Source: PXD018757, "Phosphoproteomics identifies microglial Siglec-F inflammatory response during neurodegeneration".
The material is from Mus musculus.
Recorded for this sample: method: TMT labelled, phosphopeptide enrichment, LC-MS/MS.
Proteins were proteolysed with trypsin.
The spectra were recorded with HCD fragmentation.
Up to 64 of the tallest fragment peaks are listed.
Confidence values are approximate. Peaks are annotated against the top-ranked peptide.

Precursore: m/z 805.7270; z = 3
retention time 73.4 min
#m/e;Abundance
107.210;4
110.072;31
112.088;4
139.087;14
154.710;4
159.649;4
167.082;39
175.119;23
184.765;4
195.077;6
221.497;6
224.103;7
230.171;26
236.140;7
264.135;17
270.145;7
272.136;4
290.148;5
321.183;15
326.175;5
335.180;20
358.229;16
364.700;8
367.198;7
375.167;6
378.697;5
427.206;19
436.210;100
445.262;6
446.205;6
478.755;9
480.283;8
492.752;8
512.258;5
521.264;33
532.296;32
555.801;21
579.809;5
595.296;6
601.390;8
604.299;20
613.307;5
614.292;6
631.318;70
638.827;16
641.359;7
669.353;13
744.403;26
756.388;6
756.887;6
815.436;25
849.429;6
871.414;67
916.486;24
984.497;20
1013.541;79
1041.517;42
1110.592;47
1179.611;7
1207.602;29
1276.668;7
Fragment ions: y1 +R at 175.12, y6 at 631.32, y7 +L at 744.40, y8 +A at 815.44, y9 +T at 916.49, y10 +P at 1013.54, y11 +P at 1110.59, y11 2+ at 555.80, b1 +[+229.1629]-Q at 358.23, b2 +S at 445.26, b3 +S at 532.30, b4 +H at 669.35, b4 2+ at 335.18, b5 +S at 756.39, b5 2+ at 378.70, b6 +D at 871.41, b6 2+ at 436.21, b7 +L at 984.50, b7 2+ at 492.75, b8 +G at 1041.52, b8 2+ at 521.26, y2-NH3 at 272.14, y6-H2O at 613.31, y6-NH3 at 614.29, y12-H3PO4 at 1179.61, y13-H3PO4 at 1276.67, b4-H2O 2+ at 326.18, b6-H2O 2+ at 427.21, b8-H2O 2+ at 512.26, b10-H3PO4 at 1207.60, b10-H3PO4 2+ at 604.30, a4 at 641.36, internal PTA at 270.15, internal PPTA at 367.20, internal PPTAL at 480.28, imm(H) at 110.07, imm(R-NH3) at 112.09, intact tag at 230.17
Proposed sequence: [+229.1629]-QSSHSDLGPS[+79.9663]PPTALPSSANR
Posterior probability: 99%
Competing matches: n/a
PTMs: a TMT 6/10/11-plex tag on the N-terminus and phosphorylation on S10
Molecular formula: C95[13C]4H161N29[15N]O38P
Monoisotopic mass: 2414.1430 Da
Backbone bonds with an ion: 15 of 20
Species: Mus musculus
Order not shown by the fragments: P9-S10, P16-N20